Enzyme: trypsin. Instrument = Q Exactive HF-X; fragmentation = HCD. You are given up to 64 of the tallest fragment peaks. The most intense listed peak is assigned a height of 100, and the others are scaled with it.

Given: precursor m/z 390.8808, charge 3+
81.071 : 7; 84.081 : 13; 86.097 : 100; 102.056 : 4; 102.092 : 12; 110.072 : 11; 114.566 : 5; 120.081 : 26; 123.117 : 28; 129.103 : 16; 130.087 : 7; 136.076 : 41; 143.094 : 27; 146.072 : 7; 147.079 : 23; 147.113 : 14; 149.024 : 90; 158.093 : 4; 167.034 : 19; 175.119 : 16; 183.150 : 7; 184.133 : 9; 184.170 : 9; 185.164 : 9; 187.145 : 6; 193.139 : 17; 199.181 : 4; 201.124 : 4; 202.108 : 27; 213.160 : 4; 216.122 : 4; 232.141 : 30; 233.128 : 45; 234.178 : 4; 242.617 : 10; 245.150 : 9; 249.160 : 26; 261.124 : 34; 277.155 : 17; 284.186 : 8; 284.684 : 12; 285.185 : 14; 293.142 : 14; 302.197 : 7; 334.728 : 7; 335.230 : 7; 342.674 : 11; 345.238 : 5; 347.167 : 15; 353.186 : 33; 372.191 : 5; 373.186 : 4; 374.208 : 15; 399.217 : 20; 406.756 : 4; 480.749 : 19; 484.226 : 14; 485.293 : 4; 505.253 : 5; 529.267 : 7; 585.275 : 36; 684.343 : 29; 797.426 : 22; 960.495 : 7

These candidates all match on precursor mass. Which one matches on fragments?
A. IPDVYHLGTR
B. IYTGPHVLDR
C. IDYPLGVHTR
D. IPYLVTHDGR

Result: D, IPYLVTHDGR.

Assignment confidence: very strong
Marked peaks: 86.097 imm L/I | 110.072 imm H | 136.076 imm Y | 158.093 y1-NH3 | 175.119 y1 | 183.150 a2 | 232.141 y2 | 242.617 y4 2+ | 293.142 y5 2+ | 342.674 y6 2+ | 347.167 y3 | 353.186 y9 3+ | 374.208 b3 | 399.217 y7 2+ | 480.749 y8 2+ | 484.226 y4 | 585.275 y5 | 684.343 y6 | 797.426 y7 | 960.495 y8